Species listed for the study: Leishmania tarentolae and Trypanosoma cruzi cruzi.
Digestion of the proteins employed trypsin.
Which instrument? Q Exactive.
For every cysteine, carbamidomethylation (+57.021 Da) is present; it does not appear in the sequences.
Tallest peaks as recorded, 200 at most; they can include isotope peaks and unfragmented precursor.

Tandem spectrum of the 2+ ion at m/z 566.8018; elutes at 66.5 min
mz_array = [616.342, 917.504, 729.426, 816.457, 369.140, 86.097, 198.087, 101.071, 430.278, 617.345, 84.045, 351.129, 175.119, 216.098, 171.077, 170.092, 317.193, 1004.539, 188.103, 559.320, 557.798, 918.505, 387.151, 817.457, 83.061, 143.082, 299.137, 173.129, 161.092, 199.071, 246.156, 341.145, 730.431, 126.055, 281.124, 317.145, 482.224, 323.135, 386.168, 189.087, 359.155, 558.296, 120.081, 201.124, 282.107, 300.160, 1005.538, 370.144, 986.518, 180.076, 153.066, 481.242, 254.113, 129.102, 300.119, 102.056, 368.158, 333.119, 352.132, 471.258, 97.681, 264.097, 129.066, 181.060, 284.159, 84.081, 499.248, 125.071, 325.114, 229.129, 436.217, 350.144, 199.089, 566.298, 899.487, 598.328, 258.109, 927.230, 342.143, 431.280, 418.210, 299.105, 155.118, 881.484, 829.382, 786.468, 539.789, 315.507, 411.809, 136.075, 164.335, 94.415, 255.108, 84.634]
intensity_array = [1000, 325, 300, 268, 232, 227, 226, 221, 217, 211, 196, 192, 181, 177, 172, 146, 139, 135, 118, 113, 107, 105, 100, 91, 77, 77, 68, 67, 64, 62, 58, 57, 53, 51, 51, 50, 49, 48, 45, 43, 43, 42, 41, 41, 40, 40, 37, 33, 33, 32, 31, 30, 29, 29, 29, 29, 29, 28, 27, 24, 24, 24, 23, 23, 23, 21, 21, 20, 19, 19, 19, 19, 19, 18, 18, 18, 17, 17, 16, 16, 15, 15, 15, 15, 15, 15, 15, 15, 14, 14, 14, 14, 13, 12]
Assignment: QSTSLGELAAR
Match probability: 0.99
Modified residues: none; Elemental formula: C46H81N15O18; Monoisotopic mass: 1131.5884 Da; Share of listed intensity explained: 76%; Bond coverage: 10 of 10; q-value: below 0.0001; Protein match: Uncharacterized protein (LtaPh_3629800, A0A640KV11); Position in protein: 135-145; Protein's organism: Leishmania tarentolae; Measured neutral mass: 1131.589 Da; Residues the ladder does not order: none
Peak annotations:
84.045,imm. E-H2O
86.097,imm. L/I
101.071,a1
102.056,imm. E
143.082,internal AA
161.092,internal ST-CO
171.077,internal ST-H2O
173.129,internal SL-CO
175.119,y1
188.103,a2
189.087,internal ST
198.087,b2-H2O
199.071,b2-NH3
199.089,b2-H2O iso1
201.124,internal SL
216.098,b2
229.129,y2-NH3
246.156,y2
299.137,b3-H2O
300.119,b3-NH3
300.160,y6-NH3^2
317.145,b3
317.193,y3
386.168,b4-H2O
387.151,b4-NH3
430.278,y4
431.280,y4 iso1
499.248,b5-H2O
557.798,p-H2O^2
558.296,p-H2O^2 iso1
559.320,y5
598.328,y6-H2O
616.342,y6
617.345,y6 iso1
729.426,y7
730.431,y7 iso1
816.457,y8
817.457,y8 iso1
899.487,y9-H2O
917.504,y9
918.505,y9 iso1
986.518,y10-H2O
1004.539,y10
1005.538,y10 iso1